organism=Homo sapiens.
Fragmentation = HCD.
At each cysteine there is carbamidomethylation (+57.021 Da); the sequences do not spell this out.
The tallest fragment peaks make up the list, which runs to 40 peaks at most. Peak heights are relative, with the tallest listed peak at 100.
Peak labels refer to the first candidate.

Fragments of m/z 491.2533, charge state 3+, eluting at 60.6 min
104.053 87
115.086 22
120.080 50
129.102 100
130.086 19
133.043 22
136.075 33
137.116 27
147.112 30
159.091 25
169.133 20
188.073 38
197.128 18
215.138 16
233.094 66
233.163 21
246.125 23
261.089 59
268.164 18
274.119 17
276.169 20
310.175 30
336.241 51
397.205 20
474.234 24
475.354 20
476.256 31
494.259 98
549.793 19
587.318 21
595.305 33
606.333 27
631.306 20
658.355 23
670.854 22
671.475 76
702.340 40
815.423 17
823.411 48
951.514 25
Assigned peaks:
129.102: y1-H2O
494.259: y4
104.053: Imm-M
233.094: a2
261.089: b2
120.080: Imm-F
823.411: y7
595.305: y5
136.075: Imm-Y
476.256: y8 2+
147.112: y1
310.175: y2
606.333: y10 2+
951.514: y8
670.854: y11 2+
276.169: internal FK
397.205: y3
549.793: y9 2+
130.086: y1-NH3
197.128: internal IT-H2O
215.138: internal IT
Putative IDs:
1. MELFKDITPSYK, firm
Mods: none
Error: -3.2 ppm
Explained intensity: 62%
From protein: Nucleolar complex protein 3 homolog (NOC3L, Q8WTT2)
Order not shown by the fragments: D6-I7